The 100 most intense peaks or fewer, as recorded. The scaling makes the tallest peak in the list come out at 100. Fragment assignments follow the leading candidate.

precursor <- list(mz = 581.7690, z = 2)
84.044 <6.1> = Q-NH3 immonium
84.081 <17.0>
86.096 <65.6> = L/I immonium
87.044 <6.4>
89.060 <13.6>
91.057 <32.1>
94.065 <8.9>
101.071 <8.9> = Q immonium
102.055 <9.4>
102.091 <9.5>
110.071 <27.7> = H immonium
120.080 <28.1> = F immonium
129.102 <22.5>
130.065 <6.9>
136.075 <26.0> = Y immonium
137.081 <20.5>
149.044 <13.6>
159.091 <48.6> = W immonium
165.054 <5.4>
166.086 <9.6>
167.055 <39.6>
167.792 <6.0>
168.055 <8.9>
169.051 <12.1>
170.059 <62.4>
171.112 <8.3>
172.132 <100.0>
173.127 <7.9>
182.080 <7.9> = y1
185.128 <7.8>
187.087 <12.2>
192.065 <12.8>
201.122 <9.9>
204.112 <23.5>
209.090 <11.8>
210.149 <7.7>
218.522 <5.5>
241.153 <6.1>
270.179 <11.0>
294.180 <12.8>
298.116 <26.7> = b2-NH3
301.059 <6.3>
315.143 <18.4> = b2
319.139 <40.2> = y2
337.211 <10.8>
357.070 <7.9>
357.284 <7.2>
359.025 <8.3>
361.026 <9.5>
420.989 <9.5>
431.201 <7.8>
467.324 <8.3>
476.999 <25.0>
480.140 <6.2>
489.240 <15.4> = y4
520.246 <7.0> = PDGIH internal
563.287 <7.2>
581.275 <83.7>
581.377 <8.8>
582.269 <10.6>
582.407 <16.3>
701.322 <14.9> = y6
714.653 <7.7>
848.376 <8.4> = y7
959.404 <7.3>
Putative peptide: WQFPDGIHY (secure)
Modified residues: none; Molecular formula: C57H71N13O14; Theoretical neutral mass: 1161.5243 Da; Precursor error: -0.8 ppm; Matched intensity: 31%; Bonds covered: 5 of 8; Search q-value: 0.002; Protein match: Prion-like protein doppel (PRND, Q9UKY0); Protein's organism: Homo sapiens; Precursor neutral mass: 1161.523 Da

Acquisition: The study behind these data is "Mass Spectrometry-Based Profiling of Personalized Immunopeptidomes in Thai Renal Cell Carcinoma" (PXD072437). Organism(s): Homo sapiens. Experimental condition: material: kidney tumour tissue; clinical group: renal cell carcinoma; extract: HLA class I immunopeptides (W6/32 immunoprecipitation); fraction: 6. These are peptides measured without any protease digest. Mass spectrometer used: Q Exactive HF.